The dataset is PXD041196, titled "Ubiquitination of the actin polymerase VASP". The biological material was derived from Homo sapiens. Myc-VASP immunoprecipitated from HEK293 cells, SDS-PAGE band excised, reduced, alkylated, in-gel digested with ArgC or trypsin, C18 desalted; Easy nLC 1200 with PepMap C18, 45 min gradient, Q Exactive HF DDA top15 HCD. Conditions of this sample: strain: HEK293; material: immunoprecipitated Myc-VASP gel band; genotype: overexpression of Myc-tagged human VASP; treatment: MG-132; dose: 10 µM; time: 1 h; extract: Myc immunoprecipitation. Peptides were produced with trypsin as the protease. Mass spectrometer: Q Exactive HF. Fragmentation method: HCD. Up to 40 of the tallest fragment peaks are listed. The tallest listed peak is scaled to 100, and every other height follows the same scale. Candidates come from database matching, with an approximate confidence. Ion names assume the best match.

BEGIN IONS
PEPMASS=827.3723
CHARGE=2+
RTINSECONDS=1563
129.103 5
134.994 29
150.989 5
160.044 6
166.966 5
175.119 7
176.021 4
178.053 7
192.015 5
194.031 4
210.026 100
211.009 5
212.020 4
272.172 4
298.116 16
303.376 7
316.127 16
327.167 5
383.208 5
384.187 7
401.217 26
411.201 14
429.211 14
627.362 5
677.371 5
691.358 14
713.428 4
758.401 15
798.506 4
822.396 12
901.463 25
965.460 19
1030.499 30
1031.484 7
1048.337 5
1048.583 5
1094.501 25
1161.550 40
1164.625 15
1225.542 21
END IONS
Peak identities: 175.119 -> y1, 691.358 -> y6, 822.396 -> y7, 965.460 -> y8, 1094.501 -> y9, 1225.542 -> y10, 316.127 -> b5, 429.211 -> b6, 627.362 -> y6-CH4SO, 758.401 -> y7-CH4SO, 901.463 -> y8-CH4SO, 1030.499 -> y9-CH4SO, 1161.550 -> y10-CH4SO, 298.116 -> b5-H2O, 411.201 -> b6-H2O, 401.217 -> a6
Candidates:
1. SGGGGLMEE(+14.02)MNAM(+15.99)LAR (40%)
Measured neutral mass: 1652.730 Da